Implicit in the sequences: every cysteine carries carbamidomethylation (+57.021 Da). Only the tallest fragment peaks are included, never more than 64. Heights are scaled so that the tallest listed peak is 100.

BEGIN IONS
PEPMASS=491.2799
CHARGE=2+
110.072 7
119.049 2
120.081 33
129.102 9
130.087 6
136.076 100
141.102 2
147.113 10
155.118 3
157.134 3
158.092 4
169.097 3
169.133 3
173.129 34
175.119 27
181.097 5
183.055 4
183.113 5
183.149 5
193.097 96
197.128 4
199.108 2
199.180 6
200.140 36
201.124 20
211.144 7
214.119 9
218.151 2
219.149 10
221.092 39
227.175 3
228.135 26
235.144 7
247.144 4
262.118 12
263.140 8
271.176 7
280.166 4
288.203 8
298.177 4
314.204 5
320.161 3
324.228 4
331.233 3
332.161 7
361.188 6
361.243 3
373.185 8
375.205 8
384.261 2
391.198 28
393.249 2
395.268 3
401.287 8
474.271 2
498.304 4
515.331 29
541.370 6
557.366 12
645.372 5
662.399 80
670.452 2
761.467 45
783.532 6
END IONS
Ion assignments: y(1) +R at 175.12, y(2) +I at 288.20, y(3) +L at 401.29, y(4) +N at 515.33, y(5) +F at 662.40, y(6) +V at 761.47, b(2) +GY at 221.09, b(3) +V at 320.16, y(1)-17 at 158.09, y(2)-17 at 271.18, y(3)-17 at 384.26, y(4)-17 at 498.30, y(5)-17 at 645.37, a(2) at 193.10, int LI-28 at 199.18, int NL-28 at 200.14, int VF-28 at 219.15, int LI at 227.18, int NL at 228.14, int YV-28 at 235.14, int VF at 247.14, int FN at 262.12, int YV at 263.14, int VFN at 361.19, int FNL at 375.21, int VFNL at 474.27, imm(F) at 120.08, imm(Y) at 136.08
Proposed peptide: GYVFNLIR (confident)
Mods: none
Mass error: +0.9 ppm
Cleavages seen: 6 of 7
Order not fixed by the main ion series: G1-Y2

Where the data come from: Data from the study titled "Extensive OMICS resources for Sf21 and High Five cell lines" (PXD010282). The study's record names Spodoptera frugiperda and Trichoplusia ni. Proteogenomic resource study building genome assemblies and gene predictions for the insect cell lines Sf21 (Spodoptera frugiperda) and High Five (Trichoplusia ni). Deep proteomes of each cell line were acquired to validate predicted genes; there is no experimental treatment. Recorded for this sample: strain: Sf21; material: cells; extract: tryptic peptides, high pH reversed-phase prefractionated; method: MaxQuant Andromeda peak list, HCD FTMS. Proteins were digested with trypsin. Fragments with a clear isotope pattern were recalculated as singly charged ions.